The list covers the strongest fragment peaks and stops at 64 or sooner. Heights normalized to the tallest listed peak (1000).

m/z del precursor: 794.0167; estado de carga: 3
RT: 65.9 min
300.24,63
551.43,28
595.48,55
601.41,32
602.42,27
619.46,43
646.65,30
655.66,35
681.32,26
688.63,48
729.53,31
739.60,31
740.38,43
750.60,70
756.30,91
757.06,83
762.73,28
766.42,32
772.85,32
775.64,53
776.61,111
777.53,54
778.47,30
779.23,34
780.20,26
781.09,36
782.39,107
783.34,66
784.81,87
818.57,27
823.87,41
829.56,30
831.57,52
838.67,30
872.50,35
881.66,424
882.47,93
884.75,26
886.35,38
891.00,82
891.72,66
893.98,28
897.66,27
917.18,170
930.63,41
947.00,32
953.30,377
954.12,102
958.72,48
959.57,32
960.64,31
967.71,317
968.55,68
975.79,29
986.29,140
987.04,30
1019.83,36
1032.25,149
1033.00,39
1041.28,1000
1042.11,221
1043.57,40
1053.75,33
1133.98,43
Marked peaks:
m/z 300.24: b2
m/z 595.48: y5
m/z 601.41: b5-H2O
m/z 619.46: b5
m/z 756.30: y13^2+
m/z 782.39: b6
m/z 783.34: b6 isotope
m/z 881.66: y15^2+
m/z 917.18: y16^2+
m/z 953.30: y8
m/z 954.12: y8 isotope
m/z 967.71: y17^2+
m/z 1032.25: y18-H2O^2+
m/z 1041.28: y18^2+
m/z 1133.98: y19^2+
Putative peptide: LWFTAYSGRDDDDQDYSAVR
Posterior probability: 0.99
Calculated mass: 2379.0404 Da; Intensity explained: 56%; Source protein: TPR repeat (SAMN02745229_00308, A0A1M5QGN3); Location: 36-55; Precursor neutral mass: 2379.028 Da; Residues whose order the peaks leave open: G8-D12, D13-D15, Y16-R20

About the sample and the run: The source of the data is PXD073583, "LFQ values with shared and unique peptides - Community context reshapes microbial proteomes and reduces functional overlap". Recorded for this sample: medium: YCFA medium. Proteolysis: trypsin. The fragments were produced by CID. The fragment scans are low resolution (about ±0.5 m/z).